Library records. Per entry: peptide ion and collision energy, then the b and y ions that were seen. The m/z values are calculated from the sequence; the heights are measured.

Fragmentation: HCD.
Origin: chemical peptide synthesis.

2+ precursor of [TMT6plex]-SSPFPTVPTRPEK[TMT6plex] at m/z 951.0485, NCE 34
[1584.89, 15] "y12"
[1525.82, 6] "b12"
[1497.86, 51] "y11"
[1400.81, 10] "y10"
[1299.73, 6] "b10"
[1253.74, 75] "y9"
[1156.69, 7] "y8"
[1055.64, 12] "y7"
[956.57, 65] "y6"
[945.52, 47] "b7"
[846.46, 25] "b6"
[792.95, 34] "y12++"
[763.41, 33] "b12++"
[758.47, 5] "y4"
[749.43, 52] "y11++"
[650.37, 17] "b10++"
[648.36, 63] "b4"
[627.37, 20] "y9++"
[602.37, 34] "y3"
[528.32, 4] "y7++"
[501.29, 3] "b3"
[478.79, 4] "y6++"
[404.23, 100] "b2"
[376.28, 21] "y1"
[317.20, 53] "b1"

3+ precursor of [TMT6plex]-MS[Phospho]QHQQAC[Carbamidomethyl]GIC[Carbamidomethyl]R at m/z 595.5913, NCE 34
[992.44, 34] "y8"
[864.38, 83] "y7"
[793.33, 13] "b4"
[736.32, 100] "y6"
[669.27, 4] "b9++"
[665.29, 62] "y5"
[565.25, 13] "y9++"
[560.74, 9] "b7++"
[528.21, 6] "b2"
[525.23, 23] "b6++"
[505.26, 47] "y4"
[496.72, 4] "y8++"
[461.20, 28] "b5++"
[448.23, 12] "y3"
[397.17, 17] "b4++"
[361.21, 8] "b1"
[335.15, 19] "y2"
[333.15, 6] "y5++"
[175.12, 46] "y1"

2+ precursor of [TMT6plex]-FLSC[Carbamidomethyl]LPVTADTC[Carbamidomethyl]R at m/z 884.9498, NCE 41
[1392.66, 3] "y12"
[1279.58, 7] "y11"
[1192.54, 4] "y10"
[1046.59, 3] "b7"
[1032.51, 4] "y9"
[947.52, 2] "b6"
[919.43, 21] "y8"
[850.47, 28] "b5"
[737.39, 45] "b4"
[723.31, 5] "y6"
[622.26, 4] "y5"
[577.35, 25] "b3"
[551.22, 8] "y4"
[490.32, 30] "b2"
[436.20, 100] "y3"
[377.24, 82] "b1"
[335.15, 12] "y2"
[175.12, 43] "y1"

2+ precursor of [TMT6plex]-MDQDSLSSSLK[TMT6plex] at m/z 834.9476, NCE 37
[1308.68, 5] "y10"
[1293.62, 9] "b10"
[1193.66, 11] "y9"
[1180.54, 8] "b9"
[1093.50, 9] "b8"
[1006.47, 8] "b7"
[950.57, 22] "y7"
[919.44, 10] "b6"
[863.54, 7] "y6"
[806.36, 15] "b5"
[750.46, 16] "y5"
[719.32, 30] "b4"
[663.42, 13] "y4"
[604.30, 6] "b3"
[576.39, 18] "y3"
[489.36, 22] "y2"
[476.24, 47] "b2"
[376.28, 100] "y1"
[361.21, 13] "b1"

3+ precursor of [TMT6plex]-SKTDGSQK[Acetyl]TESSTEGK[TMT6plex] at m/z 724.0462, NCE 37
[1103.59, 15] "b8"
[1067.54, 38] "y8"
[966.49, 47] "y7"
[933.48, 34] "b7"
[837.45, 81] "y6"
[805.43, 27] "b6"
[750.42, 61] "y5"
[718.39, 20] "b5"
[663.39, 61] "y4"
[661.37, 27] "b4"
[602.82, 12] "b9++"
[562.34, 63] "y3"
[552.30, 15] "b8++"
[445.30, 17] "b2"
[433.30, 100] "y2"
[376.28, 21] "y1"

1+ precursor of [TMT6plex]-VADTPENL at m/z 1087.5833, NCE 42
[616.35, 6] "b4"
[515.30, 100] "b3"
[472.24, 1] "y4"
[400.28, 24] "b2"
[329.24, 47] "b1"
[246.14, 2] "y2"